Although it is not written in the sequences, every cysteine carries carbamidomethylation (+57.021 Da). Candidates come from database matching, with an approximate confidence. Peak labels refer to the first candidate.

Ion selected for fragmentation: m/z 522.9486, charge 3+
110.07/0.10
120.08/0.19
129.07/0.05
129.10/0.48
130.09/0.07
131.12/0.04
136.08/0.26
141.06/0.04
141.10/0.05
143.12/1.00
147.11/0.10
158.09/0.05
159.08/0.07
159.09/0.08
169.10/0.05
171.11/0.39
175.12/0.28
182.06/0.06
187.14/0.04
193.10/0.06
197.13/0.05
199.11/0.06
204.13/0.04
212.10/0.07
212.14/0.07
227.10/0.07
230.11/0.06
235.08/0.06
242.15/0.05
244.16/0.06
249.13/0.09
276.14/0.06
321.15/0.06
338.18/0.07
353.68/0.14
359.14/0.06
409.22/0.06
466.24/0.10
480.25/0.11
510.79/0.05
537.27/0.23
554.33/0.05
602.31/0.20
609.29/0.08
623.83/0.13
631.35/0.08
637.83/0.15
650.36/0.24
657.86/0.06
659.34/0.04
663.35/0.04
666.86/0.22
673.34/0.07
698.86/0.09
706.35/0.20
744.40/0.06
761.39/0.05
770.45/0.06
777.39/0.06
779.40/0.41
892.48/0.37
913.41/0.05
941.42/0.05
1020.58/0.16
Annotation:
m/z 175.12: y1
m/z 338.18: y2
m/z 466.24: y3
m/z 537.27: y4
m/z 650.36: y5
m/z 779.40: y6
m/z 892.48: y7
m/z 1020.58: y8
m/z 510.79: y8^2
m/z 663.35: y11^2
m/z 698.86: y12^2
m/z 171.11: b2
m/z 242.15: b3
m/z 158.09: y1-NH3
m/z 321.15: y2-NH3
m/z 761.39: y6-H2O
m/z 631.35: y11-CH4SO^2
m/z 666.86: y12-CH4SO^2
m/z 143.12: a2
m/z 129.07: int. AG
m/z 141.06: int. GT-H2O
m/z 159.08: int. GT
m/z 212.10: int. AGT-H2O
m/z 230.11: int. AGT
m/z 276.14: int. M[Oxidation]K
m/z 136.08: imm Y
Leading candidate: AVAGTM[Oxidation]KLELAQYR
Estimated probability: 0.99
Other contenders: none found
Modified residues: oxidation on M6; Elemental formula: C68H115N19O21S; Calculated mass: 1565.8236 Da; Precursor mass error: +0.3 ppm; Share of listed intensity explained: 57%; Cleavages seen: 10 of 13; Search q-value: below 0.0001

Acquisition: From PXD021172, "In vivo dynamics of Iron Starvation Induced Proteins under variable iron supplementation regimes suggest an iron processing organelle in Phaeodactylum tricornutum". Organism of origin: Phaeodactylum tricornutum. Sample details: material: cells. The digesting enzyme was trypsin. Instrument | Q Exactive Plus.